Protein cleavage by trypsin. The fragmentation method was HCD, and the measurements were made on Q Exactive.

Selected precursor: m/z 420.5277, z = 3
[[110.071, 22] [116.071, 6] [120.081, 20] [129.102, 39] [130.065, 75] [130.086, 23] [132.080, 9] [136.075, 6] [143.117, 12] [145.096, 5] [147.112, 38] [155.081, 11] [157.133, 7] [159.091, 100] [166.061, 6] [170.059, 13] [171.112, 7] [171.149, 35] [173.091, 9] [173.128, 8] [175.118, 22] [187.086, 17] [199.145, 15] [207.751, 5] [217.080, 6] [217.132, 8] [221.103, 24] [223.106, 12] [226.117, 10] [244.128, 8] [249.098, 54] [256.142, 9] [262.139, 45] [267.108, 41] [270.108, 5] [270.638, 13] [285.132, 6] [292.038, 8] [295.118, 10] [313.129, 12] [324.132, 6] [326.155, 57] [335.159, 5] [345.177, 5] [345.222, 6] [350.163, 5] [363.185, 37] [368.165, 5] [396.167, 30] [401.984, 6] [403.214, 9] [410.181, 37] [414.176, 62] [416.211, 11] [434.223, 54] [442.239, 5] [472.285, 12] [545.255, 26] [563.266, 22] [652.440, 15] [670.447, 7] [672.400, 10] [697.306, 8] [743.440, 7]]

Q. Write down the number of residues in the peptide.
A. 10 amino acid residues.

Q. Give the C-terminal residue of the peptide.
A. Lysine, written K.

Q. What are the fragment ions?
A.
147.112,y1
262.139,y2
363.185,y3
434.223,y4
563.266,y5
267.108,b2
414.176,b3
697.306,b5
129.102,y1-18
130.086,y1-17
244.128,y2-18
345.177,y3-18
173.091,y3-18(2+)
416.211,y4-18
545.255,y5-18
249.098,b2-18
396.167,b3-18
217.080,int TD
285.132,int HF
110.071,immonium H
120.081,immonium F
159.091,immonium W

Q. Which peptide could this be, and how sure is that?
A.
#1 EHFPWEATDK - firm, 99%

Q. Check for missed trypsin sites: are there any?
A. No missed sites.

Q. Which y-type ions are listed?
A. y1, y2, y3, y4 and y5.

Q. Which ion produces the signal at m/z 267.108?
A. You are looking at b2 at m/z 267.108, which corresponds to the first 2 residues (EH), charge 1+.

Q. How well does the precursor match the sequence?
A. -0.5 ppm, based on a calculated m/z of 420.5279.